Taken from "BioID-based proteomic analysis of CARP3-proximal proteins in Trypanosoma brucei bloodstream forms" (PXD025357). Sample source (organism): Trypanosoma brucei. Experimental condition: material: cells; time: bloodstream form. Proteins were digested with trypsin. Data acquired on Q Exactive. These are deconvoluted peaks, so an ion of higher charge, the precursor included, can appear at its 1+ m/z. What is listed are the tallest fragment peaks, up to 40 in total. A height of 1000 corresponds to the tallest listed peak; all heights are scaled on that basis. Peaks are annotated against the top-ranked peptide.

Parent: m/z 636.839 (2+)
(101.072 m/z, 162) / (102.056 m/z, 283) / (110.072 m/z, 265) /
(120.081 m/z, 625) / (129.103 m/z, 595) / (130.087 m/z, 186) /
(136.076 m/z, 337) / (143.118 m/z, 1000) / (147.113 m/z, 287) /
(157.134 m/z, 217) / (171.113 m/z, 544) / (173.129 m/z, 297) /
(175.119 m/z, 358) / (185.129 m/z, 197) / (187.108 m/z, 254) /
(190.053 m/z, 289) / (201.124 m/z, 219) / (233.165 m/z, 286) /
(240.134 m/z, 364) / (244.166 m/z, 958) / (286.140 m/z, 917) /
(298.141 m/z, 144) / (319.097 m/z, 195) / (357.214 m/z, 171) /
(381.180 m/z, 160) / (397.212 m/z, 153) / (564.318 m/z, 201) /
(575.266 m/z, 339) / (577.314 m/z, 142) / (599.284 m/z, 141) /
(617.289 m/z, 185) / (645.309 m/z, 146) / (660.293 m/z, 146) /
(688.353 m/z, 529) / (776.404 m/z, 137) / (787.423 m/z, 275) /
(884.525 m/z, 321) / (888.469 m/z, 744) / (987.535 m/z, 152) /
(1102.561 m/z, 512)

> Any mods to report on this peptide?
No, none.

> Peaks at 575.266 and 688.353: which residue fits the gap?
The two peaks differ by 113.087; this matches leucine or isoleucine (L/I), residue mass 113.084.

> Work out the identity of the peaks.
143.118 (a(2)), 244.166 (y(2)), 286.140 (b(3)), 888.469 (y(8)), 129.103 (y(1)-18), 171.113 (b(2)), 688.353 (y(6)), 1102.561 (y(10)), 575.266 (y(5)), 173.129 (internal-VT-28), 147.113 (y(1)), 102.056 (immonium E), 787.423 (y(7)), 201.124 (internal-VT), 130.087 (y(1)-17), 987.535 (y(9))

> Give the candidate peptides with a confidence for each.
AVDVTVLSEDPK [very strong]

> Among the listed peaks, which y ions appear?
y1, y2, y5, y6, y7, y8, y9 and y10.

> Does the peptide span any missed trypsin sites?
Zero missed sites.

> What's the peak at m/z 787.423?
m/z: 787.423 | Ion: y(7) | Description: the last 7 residues (VLSEDPK), charge 1+

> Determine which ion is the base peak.
m/z 143.118 corresponds to a(2), i.e. the first 2 residues (AV), charge 1+, minus CO.